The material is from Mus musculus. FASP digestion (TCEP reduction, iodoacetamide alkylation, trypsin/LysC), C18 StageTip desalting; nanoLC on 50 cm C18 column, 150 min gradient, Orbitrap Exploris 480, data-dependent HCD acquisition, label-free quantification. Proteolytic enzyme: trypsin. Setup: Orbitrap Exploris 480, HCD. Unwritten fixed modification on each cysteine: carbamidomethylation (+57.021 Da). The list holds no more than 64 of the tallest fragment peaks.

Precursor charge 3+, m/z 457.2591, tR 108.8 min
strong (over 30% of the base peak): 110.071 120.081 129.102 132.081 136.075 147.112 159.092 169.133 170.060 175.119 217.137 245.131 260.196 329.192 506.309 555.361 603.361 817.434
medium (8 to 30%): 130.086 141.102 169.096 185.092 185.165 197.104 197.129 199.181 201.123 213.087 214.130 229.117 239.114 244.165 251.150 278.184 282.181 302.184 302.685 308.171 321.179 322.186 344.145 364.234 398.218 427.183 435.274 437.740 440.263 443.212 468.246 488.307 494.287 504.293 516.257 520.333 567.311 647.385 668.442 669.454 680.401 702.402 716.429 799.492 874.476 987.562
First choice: WPVLGHLVFSSK 99%
Modified residues: none; Chemical formula: C67H100N16O15; Error: +0.0 ppm; Share of listed intensity explained: 28%; Source protein: U3 small nucleolar RNA-associated protein 25 homolog (Utp25, Q8BTT6); Neutral mass: 1368.755 Da; Order not fixed by the main ion series: W1-V3, G5-H6
Assigned peaks:
* 110.071 = imm H
* 120.081 = imm F
* 129.102 = y1-H2O
* 130.086 = y1-NH3
* 147.112 = y1
* 159.092 = imm W
* 308.171 = LGH internal
* 321.179 = y3
* 437.740 = y8²⁺
* 468.246 = y4
* 494.287 = y9²⁺
* 504.293 = PVLGH internal
* 567.311 = y5
* 680.401 = y6
* 874.476 = y8
* 987.562 = y9
Probable second peptide in the scan: LLHTISVPALFR, charge 3, m/z 456.28; its peaks: y1 175.119, y2 322.186, b3 364.234, y3 435.274, y4 506.309, y5 603.361